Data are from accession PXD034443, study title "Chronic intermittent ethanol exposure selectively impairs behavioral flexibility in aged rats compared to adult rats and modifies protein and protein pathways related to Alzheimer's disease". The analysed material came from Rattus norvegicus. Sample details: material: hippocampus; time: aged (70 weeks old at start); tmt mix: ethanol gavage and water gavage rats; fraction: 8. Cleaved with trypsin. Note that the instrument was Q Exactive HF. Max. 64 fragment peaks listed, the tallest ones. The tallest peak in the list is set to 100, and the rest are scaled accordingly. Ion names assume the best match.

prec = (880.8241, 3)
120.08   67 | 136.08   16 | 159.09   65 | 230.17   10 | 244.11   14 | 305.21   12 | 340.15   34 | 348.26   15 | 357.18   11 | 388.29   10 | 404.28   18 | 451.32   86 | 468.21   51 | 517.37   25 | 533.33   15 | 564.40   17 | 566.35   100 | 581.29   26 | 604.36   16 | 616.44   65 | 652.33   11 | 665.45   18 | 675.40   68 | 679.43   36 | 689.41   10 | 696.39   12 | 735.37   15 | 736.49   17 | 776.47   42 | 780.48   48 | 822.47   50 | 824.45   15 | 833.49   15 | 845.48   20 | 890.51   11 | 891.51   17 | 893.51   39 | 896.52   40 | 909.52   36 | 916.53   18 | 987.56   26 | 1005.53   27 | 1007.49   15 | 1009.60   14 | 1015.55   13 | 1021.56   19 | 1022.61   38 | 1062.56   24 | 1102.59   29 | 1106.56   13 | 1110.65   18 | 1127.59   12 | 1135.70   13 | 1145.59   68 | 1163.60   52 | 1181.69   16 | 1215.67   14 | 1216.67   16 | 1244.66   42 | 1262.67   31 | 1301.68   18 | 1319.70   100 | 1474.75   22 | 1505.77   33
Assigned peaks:
159.09 → Imm-W
244.11 → internal GW
305.21 → cleaved tag
404.28 → b1
451.32 → y1
517.37 → b2
566.35 → y2
616.44 → b3
679.43 → y3
776.47 → b4
780.48 → y4
833.49 → b5
890.51 → b6
891.51 → y5-H2O
909.52 → y5
1005.53 → b7
1022.61 → y6
1062.56 → b8
1135.70 → y7
1145.59 → b9-H2O
1163.60 → b9
1244.66 → b10-H2O
1262.67 → b10
1301.68 → b11-H2O
1319.70 → b11
1505.77 → b12
Peptide: (+304.21)-VLVC(+57.02)GGDGTVGWILETIDK(+304.21) - almost certain
Mods: a TMTpro tag on the N-terminus, carbamidomethylation on C4 and a TMTpro tag on K19
Chemical formula: C106[13C]14H196N24[15N]4O35S
Theoretical neutral mass: 2639.4490 Da
Precursor error: +0.6 ppm
Measured neutral mass: 2639.450 Da
Looks chimeric with: (+304.21)-EVAAFAQFGSDLDAATQQLLSR [z=3] - b2 533.33, b3 604.36, b4 675.40, b5 822.47, y7 845.48, b6 893.51, y8 916.53, y9 987.56, b7 1021.56, y10 1102.59, y11 1215.67, y14 1474.75